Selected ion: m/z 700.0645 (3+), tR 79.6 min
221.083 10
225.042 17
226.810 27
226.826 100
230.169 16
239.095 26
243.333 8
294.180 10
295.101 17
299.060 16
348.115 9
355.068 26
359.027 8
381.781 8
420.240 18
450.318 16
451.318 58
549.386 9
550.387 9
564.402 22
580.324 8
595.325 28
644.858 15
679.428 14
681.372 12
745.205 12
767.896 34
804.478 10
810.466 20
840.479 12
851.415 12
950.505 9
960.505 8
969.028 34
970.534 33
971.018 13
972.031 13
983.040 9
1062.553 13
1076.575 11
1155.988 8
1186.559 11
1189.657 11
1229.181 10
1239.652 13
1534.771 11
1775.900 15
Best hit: (tmtpro)-DDRNITGIVMDLK(tmtpro)
Estimated confidence: 99%
Other candidates: none
Formula: C78[13C]14H158N20[15N]4O28S
Cleavages seen: 7 of 12
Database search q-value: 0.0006
Order taken from the database: D2-G7
Ions assigned: y_1 451.318, y_2 564.402, y_3 679.428, y_4 810.466, b_1 420.240, b_7 1076.575, b_8 1189.657, b_8++ 595.325, b_9++ 644.858, b_11 1534.771, b_11++ 767.896

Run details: The digest was prepared with trypsin. The spectra were recorded on Orbitrap Fusion Lumos.